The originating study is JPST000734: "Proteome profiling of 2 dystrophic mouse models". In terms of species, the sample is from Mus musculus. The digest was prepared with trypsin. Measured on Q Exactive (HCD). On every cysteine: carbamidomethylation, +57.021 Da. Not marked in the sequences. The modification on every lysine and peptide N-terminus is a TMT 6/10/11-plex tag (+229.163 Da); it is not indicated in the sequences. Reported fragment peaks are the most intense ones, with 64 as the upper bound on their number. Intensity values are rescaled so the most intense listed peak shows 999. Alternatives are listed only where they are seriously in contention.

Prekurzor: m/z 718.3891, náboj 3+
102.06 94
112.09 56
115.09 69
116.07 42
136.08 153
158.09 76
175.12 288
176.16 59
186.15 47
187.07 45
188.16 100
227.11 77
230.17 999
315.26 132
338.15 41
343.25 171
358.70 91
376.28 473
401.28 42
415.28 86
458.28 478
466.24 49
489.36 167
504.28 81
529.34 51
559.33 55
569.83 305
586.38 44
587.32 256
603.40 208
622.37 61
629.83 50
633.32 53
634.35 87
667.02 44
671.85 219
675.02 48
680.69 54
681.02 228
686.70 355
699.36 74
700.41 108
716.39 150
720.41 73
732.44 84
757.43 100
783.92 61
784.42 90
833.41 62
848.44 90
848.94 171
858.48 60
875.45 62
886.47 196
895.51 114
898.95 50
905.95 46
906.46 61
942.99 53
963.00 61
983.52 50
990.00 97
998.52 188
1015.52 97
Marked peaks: y1 +K 376.28; y2 +I 489.36; y3 +N 603.40; y4 +E 732.44; y5 +Y 895.51; y7^2 +SR 569.83; y8^2 +E 634.35; y11^2 +LGE 783.92; y12^2 +E 848.44; y13^2 +D 905.95; b1 +I 343.25; b2 +D 458.28; b3 +E 587.32; b4 +L 700.41; b5 +G 757.43; b6 +E 886.47; b7 +E 1015.52; b9^2 +SR 629.83; y3-NH3 586.38; a1 315.26; a3 559.33; a6 858.48; int GE 187.07; immonium E 102.06; immonium R-NH3 112.09; immonium Y 136.08; intact tag 230.17; y11^2 iso1 784.42; y12^2 iso1 848.94; y13^2 iso1 906.46
Interpretation: IDELGEESRYENIK
Est. probability: 99%
PTMs: only the fixed ones
Theoretical neutral mass: 2152.1418 Da
Intensity explained: 61%
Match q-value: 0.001
From protein: Xin actin-binding repeat-containing protein 2 (Xirp2, Q4U4S6)
Residues: 1233-1246
Precursor neutral mass: 2152.145 Da
Stretches of unproven order: S8-R9